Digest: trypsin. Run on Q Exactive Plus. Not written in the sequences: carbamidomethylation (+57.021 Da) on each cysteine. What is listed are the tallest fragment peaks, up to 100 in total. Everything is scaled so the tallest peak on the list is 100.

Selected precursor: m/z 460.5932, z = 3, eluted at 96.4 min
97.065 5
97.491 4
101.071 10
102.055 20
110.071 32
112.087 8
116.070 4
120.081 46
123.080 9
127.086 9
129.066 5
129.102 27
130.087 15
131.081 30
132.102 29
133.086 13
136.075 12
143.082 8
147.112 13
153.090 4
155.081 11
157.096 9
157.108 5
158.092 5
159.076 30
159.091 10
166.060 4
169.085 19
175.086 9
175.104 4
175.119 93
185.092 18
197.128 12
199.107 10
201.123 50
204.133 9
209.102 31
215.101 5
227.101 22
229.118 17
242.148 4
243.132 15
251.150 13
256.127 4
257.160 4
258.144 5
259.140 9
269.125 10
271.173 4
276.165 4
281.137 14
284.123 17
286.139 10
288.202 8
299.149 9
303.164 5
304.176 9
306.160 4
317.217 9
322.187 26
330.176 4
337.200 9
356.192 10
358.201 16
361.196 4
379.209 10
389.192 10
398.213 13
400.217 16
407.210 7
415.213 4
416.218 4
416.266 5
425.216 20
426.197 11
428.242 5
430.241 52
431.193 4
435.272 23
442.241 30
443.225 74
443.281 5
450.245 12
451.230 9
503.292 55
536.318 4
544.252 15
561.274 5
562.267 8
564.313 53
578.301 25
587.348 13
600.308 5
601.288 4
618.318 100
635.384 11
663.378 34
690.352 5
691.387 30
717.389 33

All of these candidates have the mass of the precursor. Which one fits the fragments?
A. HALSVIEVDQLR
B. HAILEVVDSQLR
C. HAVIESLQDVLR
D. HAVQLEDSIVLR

B

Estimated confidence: secure
Matched peaks: immonium Q (101.071); immonium E (102.055); immonium H (110.071); immonium R-NH3 (112.087); y1-H2O (157.108); y1-NH3 (158.092); y1 (175.119); b2 (209.102); y2-NH3 (271.173); y2 (288.202); b3-H2O (304.176); b3 (322.187); y7-NH3++ (400.217); y3 (416.266); b8-H2O++ (430.241); b4 (435.272); y4 (503.292); a5 (536.318); b5 (564.313); y5-H2O (600.308); y5-NH3 (601.288); y5 (618.318); a6 (635.384); b6 (663.378); y6 (717.389)